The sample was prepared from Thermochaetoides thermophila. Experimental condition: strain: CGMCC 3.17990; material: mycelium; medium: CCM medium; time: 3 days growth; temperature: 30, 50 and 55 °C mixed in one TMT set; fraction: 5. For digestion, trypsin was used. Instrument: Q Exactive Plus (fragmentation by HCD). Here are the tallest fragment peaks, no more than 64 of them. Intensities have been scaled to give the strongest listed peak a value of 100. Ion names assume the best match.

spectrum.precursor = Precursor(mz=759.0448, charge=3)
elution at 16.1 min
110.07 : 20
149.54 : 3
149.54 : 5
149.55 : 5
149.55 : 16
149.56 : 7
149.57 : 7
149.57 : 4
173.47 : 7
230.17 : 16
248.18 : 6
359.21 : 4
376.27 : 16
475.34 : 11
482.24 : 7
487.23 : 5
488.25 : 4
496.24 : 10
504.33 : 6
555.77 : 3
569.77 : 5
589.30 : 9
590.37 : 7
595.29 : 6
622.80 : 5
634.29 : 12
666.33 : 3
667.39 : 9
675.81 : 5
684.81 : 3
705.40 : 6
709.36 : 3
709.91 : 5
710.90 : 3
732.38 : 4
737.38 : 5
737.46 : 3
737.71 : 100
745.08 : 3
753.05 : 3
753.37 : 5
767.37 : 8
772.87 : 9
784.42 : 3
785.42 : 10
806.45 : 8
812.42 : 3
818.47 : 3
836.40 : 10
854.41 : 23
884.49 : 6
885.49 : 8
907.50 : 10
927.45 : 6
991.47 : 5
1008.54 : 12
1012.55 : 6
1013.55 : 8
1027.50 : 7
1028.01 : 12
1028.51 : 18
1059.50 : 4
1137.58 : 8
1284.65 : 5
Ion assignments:
y1: 376.27
y2: 475.34
y3: 590.37
y4: 705.40
y5: 806.45
y6: 907.50
y7: 1008.54
y8: 1137.58
y9: 1284.65
b3: 595.29
b4: 666.33
b5: 767.37
b6: 854.41
b7: 991.47
b7^2: 496.24
b8^2: 569.77
b9^2: 634.29
b10^2: 684.81
b6-H2O: 836.40
b7-H2O^2: 487.23
b10-H2O^2: 675.81
p-NH3^3: 753.37
immonium H: 110.07
tag ion: 230.17
Best hit: (tmt)-SYDATSHFETTTDDVK(tmt) (90%)
Modifications: a TMT 6/10/11-plex tag on the N-terminus and a TMT 6/10/11-plex tag on K16 | Formula: C93[13C]8H153N21[15N]2O36 | Theoretical neutral mass: 2274.1058 Da | Precursor error: +3.0 ppm | Explained intensity: 39% | Protein's organism: Chaetomium thermophilum | Observed mass: 2274.113 Da | Order taken from the database: S1-D3